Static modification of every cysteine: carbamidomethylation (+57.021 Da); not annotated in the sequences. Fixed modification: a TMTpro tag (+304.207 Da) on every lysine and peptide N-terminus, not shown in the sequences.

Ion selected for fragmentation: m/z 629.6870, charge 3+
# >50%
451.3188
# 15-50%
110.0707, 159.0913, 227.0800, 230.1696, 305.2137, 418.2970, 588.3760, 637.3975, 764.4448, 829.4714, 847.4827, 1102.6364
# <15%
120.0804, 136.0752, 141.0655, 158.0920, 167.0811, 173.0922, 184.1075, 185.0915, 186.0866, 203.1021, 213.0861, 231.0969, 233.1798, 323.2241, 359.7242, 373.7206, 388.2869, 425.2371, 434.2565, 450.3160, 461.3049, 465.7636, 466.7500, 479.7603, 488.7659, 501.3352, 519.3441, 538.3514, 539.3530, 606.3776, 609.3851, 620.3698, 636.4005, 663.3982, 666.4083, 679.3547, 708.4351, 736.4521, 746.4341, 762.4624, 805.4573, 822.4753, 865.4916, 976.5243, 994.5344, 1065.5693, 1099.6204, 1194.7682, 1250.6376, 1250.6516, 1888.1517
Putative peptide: LTSGTTEANAWK, 0.99
Molecular formula: C71[13C]14H137N17[15N]4O26; Matched intensity: 58%; Bond coverage: 11 of 11; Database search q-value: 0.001; Source protein: Streptavidin (P22629); Residues: 134-145; Protein's organism: Streptomyces avidinii; Observed mass: 1886.039 Da; Termini: one end was not made by the enzyme
What each peak is:
  451.32 y1
  637.40 y2
  708.44 y3
  822.48 y4
  418.30 b1
  519.34 b2
  606.38 b3
  663.40 b4
  764.44 b5
  865.49 b6
  994.53 b7
  1065.57 b8
  1250.65 b10
  620.37 y2-NH3
  805.46 y4-NH3
  501.34 b2-H2O
  746.43 b5-H2O
  847.48 b6-H2O
  976.52 b7-H2O
  736.45 a5
  158.09 int(AN-CO)
  185.09 int(TT-H2O)
  186.09 int(AN)
  203.10 int(TT)
  213.09 int(TE-H2O)
  231.10 int(TE)
  159.09 W immonium
  305.21 tag ion

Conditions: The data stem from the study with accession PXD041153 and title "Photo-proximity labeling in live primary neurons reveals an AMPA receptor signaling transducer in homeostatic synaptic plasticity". The sample is from Rattus norvegicus. Recorded for this sample: material: primary neurons. Digestion was done with trypsin. The instrument used was Orbitrap Exploris 480. Processing: isotope clusters collapsed and converted to charge 1; other peaks left as measured.